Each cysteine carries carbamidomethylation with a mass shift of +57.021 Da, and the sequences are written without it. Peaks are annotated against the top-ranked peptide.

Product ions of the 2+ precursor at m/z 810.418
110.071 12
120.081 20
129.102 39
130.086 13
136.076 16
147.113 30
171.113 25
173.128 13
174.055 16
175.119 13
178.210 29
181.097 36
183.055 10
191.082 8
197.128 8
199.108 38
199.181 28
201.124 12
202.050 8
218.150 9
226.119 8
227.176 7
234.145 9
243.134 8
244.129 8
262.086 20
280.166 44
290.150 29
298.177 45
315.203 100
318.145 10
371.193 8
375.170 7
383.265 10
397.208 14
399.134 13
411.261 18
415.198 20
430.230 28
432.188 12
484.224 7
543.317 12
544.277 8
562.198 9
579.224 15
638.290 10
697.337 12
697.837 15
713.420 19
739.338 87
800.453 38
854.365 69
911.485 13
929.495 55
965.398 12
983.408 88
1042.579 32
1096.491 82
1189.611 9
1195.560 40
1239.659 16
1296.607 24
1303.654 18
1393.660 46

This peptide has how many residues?
It contains 14 residues.

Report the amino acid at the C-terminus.
R = arginine.

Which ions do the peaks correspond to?
y8 at 983.408, y6 at 739.338, y9 at 1096.491, y7 at 854.365, y12 at 1393.660, internal-PTV at 298.177, internal-PTV-H2O at 280.166, y10 at 1195.560, a2 at 199.181, y11 at 1296.607, internal-IPTV at 411.261, immonium Y at 136.076, y12^2+ M+1 at 697.837, y1 at 175.119, y8-H2O at 965.398, y12^2+ at 697.337, y5 at 638.290, b2 at 227.176

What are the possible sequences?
{"LIPTVIEN(+0.98)TGNYER": 0.99}

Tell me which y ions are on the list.
y1, y5, y6, y7, y8, y9, y10, y11 and y12.